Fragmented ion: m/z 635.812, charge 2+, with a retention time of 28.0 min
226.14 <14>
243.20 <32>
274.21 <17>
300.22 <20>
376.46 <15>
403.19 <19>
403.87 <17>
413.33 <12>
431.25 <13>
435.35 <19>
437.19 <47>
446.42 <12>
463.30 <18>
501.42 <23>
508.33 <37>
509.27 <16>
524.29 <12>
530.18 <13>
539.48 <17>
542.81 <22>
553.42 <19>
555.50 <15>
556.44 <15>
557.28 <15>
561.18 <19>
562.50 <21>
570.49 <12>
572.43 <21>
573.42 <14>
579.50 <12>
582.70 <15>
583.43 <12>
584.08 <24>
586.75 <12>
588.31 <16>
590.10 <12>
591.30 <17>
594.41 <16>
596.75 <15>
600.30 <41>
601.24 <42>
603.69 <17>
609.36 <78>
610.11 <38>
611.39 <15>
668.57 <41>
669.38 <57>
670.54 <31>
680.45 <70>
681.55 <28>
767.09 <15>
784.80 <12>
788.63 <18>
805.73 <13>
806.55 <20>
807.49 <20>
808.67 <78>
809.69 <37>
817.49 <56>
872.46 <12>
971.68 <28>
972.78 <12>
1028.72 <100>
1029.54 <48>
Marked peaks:
* 274.21 = y2
* 437.19 = y3
* 508.33 = y4
* 609.36 = y5
* 680.45 = y6
* 808.67 = y7
* 971.68 = y8
* 1028.72 = y9
* 243.20 = b2
* 300.22 = b3
* 463.30 = b4
* 591.30 = b5
* 226.14 = b2-NH3
* 435.35 = a4
* 509.27 = y4 isotope
* 681.55 = y6 isotope
* 809.69 = y7 isotope
* 972.78 = y8 isotope
* 1029.54 = y9 isotope
Call: NQGYQATAYVR (99%)
Mods: none; Chemical formula: C55H83N17O18; Matched intensity: 44%; Backbone bonds with an ion: 8 of 10; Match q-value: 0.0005; Protein match: Vitellogenin-1 (VTG1, P87498); Residues: 1455-1465; Order not shown by the fragments: N1-Q2, V10-R11

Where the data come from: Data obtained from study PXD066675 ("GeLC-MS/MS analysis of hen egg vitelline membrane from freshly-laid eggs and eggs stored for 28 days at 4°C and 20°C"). Taxon: Gallus gallus. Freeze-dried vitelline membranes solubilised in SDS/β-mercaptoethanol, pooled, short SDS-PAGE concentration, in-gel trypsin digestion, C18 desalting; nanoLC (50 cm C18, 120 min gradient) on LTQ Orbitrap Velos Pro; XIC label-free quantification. Sample details: strain: Lohmann Tradition laying hens; material: egg vitelline membrane; time: 28 days storage; treatment: storage at 4 °C. The proteins were cleaved with trypsin. What were the spectra measured on? LTQ Orbitrap Velos. Fragment m/z values are accurate only to about 0.5.